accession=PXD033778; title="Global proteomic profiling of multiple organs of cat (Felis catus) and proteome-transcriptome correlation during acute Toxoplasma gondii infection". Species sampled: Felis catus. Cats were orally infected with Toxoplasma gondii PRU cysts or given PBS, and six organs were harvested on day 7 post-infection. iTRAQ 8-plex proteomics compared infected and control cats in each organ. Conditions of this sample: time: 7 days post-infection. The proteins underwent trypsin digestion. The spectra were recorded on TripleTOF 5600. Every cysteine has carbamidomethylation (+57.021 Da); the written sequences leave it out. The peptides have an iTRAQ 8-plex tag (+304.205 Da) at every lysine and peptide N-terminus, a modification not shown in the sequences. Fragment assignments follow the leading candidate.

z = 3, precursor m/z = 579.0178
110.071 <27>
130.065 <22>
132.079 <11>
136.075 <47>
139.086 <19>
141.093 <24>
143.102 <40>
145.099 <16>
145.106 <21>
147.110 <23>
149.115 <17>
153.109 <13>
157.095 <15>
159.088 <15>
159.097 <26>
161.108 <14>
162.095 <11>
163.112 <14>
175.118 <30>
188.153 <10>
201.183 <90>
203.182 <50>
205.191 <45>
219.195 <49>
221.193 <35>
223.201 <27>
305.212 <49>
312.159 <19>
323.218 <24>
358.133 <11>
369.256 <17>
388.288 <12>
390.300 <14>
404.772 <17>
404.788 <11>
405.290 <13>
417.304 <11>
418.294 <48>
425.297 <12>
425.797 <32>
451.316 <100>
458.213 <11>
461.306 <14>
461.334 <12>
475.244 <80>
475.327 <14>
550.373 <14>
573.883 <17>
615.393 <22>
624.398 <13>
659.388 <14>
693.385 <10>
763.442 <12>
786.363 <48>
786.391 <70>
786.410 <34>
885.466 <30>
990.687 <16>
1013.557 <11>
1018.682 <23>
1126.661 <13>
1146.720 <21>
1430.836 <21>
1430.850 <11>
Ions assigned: 175.118: y_1+, 475.244: y_3+, 786.391: y_6+, 885.466: y_7+, 659.388: y_8++, 418.294: b_1+, 425.797: b_2++, 475.327: b_3++, 458.213: y_3-NH3+, 390.300: a_1+, 305.212: whole tag
Matches: {"IKVPVDWNR": 0.98}
Elemental formula: C66[13C]14H131N21[15N]2O19
Theoretical neutral mass: 1734.0402 Da
Mass error: -5.0 ppm
Matched intensity: 24%
Backbone bonds with an ion: 5 of 8
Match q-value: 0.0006
From protein: Lymphocyte cytosolic protein 1 (LCP1, A0ABI7ZKA3)
Protein positions: 557-565
Protein's organism: Felis catus
Neutral mass: 1734.032 Da